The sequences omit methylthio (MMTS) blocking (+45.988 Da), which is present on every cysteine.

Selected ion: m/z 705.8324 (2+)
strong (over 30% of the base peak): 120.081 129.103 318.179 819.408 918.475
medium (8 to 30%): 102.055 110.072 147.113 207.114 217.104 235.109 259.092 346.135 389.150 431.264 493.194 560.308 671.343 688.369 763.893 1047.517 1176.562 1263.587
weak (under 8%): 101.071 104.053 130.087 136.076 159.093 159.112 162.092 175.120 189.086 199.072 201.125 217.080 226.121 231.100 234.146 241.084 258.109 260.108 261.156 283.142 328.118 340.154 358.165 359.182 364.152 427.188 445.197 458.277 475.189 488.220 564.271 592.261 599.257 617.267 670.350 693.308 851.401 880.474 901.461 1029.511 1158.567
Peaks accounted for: 101.07 -> imm Q, 102.06 -> imm E, 104.05 -> imm M, 120.08 -> imm F, 129.10 -> y1-H2O, 130.09 -> y1-NH3, 147.11 -> y1, 207.11 -> a2, 231.10 -> int EE-CO, 235.11 -> b2, 241.08 -> int EE-H2O, 258.11 -> int QE, 259.09 -> int EE, 260.11 -> int MQ, 261.16 -> y2, 318.18 -> y3, 340.15 -> int EEV-H2O, 358.17 -> int EEV, 364.15 -> b3, 389.15 -> int MQE, 431.26 -> y4, 445.20 -> int SEEV, 475.19 -> b4-H2O, 488.22 -> int EVMQ, 493.19 -> b4, 560.31 -> y5, 564.27 -> a5, 592.26 -> b5, 670.35 -> y6-H2O, 671.34 -> y6-NH3, 688.37 -> y6, 819.41 -> y7, 918.48 -> y8, 1029.51 -> y9-H2O, 1047.52 -> y9, 1176.56 -> y10, 1263.59 -> y11
Rank 1: FSEEVMQEIGNK
ID confidence: high
PTMs: none
Chemical formula: C60H95N15O22S
Precursor error: +0.4 ppm
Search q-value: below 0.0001
Observed mass: 1409.650 Da

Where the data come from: Organism of origin: Saccharomyces cerevisiae. Experimental condition: material: mitochondria; method: Orbitrap Exploris 480, DDA positive mode. Protein digestion was performed with trypsin.